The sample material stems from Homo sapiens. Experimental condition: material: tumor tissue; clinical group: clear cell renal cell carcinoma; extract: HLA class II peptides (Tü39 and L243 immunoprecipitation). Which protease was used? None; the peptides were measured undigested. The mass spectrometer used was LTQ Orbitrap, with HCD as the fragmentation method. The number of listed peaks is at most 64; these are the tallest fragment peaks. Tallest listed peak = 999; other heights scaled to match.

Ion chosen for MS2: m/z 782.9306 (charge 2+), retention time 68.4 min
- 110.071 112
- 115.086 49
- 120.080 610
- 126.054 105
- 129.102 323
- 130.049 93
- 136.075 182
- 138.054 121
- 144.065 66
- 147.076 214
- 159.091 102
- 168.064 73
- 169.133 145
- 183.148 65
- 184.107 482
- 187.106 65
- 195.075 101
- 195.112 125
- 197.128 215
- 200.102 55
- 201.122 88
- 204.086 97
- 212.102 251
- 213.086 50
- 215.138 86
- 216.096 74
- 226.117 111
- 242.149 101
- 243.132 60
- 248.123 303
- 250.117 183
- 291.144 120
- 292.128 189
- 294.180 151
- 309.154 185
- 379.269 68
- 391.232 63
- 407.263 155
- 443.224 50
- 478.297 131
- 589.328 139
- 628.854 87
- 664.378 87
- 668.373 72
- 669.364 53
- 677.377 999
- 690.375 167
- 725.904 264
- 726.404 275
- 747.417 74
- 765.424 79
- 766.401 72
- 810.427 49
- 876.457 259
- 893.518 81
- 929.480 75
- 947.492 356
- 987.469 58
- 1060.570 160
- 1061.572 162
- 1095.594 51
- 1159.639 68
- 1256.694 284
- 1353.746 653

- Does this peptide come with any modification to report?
  None to report.

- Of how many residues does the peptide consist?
  The peptide is 15 residues long.

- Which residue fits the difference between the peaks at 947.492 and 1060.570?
  Observed 113.078, residue mass 113.084, matched to leucine or isoleucine (L/I).

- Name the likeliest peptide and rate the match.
  NPPPVIAWTKGGSQL
Posterior probability: 99%

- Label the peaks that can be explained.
  159.091 is imm. W, 169.133 is int(PV-CO), 184.107 is a2, 195.075 is b2-NH3, 195.112 is int(PP), 197.128 is int(PV), 212.102 is b2, 216.096 is int(SQ), 242.149 is y2-H2O, 243.132 is y2-NH3, 291.144 is b3-H2O, 292.128 is b3-NH3, 294.180 is int(PPV), 309.154 is b3, 391.232 is int(PPPV), 407.263 is int(PPVI), 443.224 is y5-H2O, 478.297 is int(PPVIA), 589.328 is y6, 628.854 is y12^2+, 664.378 is int(PPVIAW), 668.373 is y13-H2O^2+, 677.377 is y13^2+, 690.375 is y7, 725.904 is y14^2+, 726.404 is y14^2+ M+1, 876.457 is y8, 929.480 is y9-H2O, 947.492 is y9, 1060.570 is y10, 1061.572 is y10 M+1, 1159.639 is y11, 1256.694 is y12, 1353.746 is y13

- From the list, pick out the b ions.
  b2 and b3.

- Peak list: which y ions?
  y6, y7, y8, y9, y10, y11, y12, y13 and y14.